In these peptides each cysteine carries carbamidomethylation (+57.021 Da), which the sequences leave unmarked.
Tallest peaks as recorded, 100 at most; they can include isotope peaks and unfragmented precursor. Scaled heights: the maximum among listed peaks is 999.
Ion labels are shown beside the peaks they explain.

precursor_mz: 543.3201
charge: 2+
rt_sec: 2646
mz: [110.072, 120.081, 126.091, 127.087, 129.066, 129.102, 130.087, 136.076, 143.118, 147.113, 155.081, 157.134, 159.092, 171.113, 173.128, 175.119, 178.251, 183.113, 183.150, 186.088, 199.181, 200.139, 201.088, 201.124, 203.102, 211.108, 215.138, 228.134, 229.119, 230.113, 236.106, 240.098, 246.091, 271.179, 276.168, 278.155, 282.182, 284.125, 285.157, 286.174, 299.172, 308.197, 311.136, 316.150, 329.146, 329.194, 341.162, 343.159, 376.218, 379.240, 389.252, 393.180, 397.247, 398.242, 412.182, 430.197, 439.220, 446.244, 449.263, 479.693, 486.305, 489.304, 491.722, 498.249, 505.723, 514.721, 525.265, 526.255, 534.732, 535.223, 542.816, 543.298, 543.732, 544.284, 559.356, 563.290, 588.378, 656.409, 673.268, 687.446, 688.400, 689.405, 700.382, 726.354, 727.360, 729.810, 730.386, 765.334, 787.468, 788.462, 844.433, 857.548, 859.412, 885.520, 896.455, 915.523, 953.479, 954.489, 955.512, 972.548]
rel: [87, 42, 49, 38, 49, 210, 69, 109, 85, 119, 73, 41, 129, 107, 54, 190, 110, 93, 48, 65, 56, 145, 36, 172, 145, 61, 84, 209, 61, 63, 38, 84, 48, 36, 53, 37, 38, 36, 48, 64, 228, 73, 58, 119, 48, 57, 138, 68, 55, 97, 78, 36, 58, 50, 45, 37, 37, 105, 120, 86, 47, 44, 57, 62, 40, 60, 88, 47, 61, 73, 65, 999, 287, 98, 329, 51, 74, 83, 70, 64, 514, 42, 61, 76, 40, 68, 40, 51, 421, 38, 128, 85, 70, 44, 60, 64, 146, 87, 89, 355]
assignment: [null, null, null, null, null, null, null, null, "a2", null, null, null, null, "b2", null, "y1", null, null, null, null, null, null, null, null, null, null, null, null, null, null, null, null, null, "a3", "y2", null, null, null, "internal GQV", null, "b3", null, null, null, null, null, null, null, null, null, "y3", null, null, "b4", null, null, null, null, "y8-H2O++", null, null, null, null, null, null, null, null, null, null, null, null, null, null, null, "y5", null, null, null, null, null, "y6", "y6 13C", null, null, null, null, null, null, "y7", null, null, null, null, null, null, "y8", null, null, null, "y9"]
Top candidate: IGQVEGIITR (0.99)
Mods: none
Chemical formula: C47H84N14O15
Share of listed intensity explained: 27%
Backbone bonds with an ion: 8 of 9
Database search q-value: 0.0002
Order taken from the database: G6-I7

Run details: Species of origin: Moorella thermoacetica ATCC 39073. Experimental condition: strain: ATCC 39073. The peptides come from proteins digested with trypsin. MS2 spectra: HCD, acquired on Orbitrap Fusion Lumos.